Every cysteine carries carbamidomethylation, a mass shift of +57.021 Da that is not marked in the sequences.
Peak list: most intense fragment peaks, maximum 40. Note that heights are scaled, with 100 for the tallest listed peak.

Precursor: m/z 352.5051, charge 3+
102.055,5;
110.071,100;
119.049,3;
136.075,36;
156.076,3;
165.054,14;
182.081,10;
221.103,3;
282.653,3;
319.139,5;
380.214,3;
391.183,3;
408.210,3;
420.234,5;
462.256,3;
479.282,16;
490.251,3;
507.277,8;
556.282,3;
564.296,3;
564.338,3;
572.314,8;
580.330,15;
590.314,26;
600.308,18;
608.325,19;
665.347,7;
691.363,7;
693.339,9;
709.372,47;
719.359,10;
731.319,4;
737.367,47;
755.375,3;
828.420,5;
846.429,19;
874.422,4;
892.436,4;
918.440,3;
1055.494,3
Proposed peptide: HGRGVTEHY (very high, 99%)
Mods: none | Calculated mass: 1054.4944 Da | Mass error: -0.9 ppm | Share of listed intensity explained: 78% | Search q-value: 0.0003 | Precursor neutral mass: 1054.493 Da | Order not shown by the fragments: G2-G4
Identified fragments: 182.08 [y1] | 319.14 [y2] | 918.44 [y8] | 408.21 [b4] | 507.28 [b5] | 608.33 [b6] | 737.37 [b7] | 874.42 [b8] | 391.18 [b4-NH3] | 490.25 [b5-NH3] | 590.31 [b6-H2O] | 719.36 [b7-H2O] | 380.21 [a4] | 479.28 [a5] | 580.33 [a6] | 709.37 [a7] | 846.43 [a8] | 1055.49 [precursor] | 102.06 [immonium E] | 110.07 [immonium H] | 136.08 [immonium Y]

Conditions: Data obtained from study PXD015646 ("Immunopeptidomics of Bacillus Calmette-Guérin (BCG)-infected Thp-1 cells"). The peptides were not produced by a protease digestion step. MS used: Orbitrap Fusion Lumos.